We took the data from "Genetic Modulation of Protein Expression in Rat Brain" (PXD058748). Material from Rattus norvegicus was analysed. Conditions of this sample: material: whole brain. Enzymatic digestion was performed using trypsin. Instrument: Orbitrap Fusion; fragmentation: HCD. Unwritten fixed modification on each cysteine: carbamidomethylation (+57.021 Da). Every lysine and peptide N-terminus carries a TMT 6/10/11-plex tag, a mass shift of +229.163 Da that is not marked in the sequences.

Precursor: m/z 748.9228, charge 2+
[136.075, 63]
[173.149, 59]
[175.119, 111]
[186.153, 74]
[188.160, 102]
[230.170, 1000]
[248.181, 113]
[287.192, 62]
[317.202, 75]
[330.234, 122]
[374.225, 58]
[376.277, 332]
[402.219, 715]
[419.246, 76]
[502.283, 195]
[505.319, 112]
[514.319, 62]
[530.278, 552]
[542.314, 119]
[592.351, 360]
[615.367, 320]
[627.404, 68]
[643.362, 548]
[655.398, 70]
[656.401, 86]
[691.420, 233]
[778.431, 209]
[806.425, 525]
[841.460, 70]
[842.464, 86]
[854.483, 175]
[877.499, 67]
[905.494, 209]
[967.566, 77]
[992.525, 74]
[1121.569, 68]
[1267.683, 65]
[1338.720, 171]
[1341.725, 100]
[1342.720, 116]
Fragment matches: [(230.170, "cleaved tag"), (402.219, "b2"), (530.278, "b3"), (643.362, "b4"), (806.425, "b5"), (592.351, "y3"), (376.277, "y1"), (615.367, "a4"), (691.420, "y4"), (778.431, "a5"), (905.494, "b6"), (502.283, "a3"), (854.483, "y5"), (505.319, "y2"), (967.566, "y6"), (992.525, "b7"), (1121.569, "b8"), (877.499, "a6"), (136.075, "immonium Y"), (287.192, "b1"), (374.225, "a2")]
Proposed peptides:
1. GDQLYVSEK: 0.99
PTMs: only the fixed ones
Elemental formula: C61[13C]8H111N13[15N]2O21
Monoisotopic mass: 1495.8288 Da
Error: +1.5 ppm
Intensity explained: 77%
Cleavages seen: 8 of 8
Residues whose order the peaks leave open: none